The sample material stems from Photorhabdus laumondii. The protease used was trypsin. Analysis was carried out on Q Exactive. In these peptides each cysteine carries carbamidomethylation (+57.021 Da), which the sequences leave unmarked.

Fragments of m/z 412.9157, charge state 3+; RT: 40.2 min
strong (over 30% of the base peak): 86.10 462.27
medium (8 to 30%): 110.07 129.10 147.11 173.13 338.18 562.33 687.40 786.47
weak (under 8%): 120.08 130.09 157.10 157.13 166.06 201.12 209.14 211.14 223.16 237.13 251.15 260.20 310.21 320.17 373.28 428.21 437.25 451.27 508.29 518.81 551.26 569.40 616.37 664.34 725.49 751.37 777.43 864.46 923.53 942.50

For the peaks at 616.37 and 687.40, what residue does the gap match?
Gap: 71.03 | Match: alanine (A) | Residue mass: 71.04

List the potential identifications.
ISIHVANELLK (very strong)

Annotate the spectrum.
imm. L/I (86.10), imm. H (110.07), y1-H2O (129.10), y1-NH3 (130.09), y1 (147.11), a2 (173.13), b2 (201.12), internal-HV-CO (209.14), internal-IH-CO (223.16), internal-HV (237.13), internal-IH (251.15), y2 (260.20), internal-SIH-H2O (320.17), internal-SIH (338.18), y3 (373.28), internal-ANEL (428.21), internal-SIHV (437.25), b4 (451.27), y8++ (462.27), y9++ (518.81), y10++ (562.33), y5 (616.37), y6 (687.40), y7 (786.47), b8 (864.46), y8 (923.53)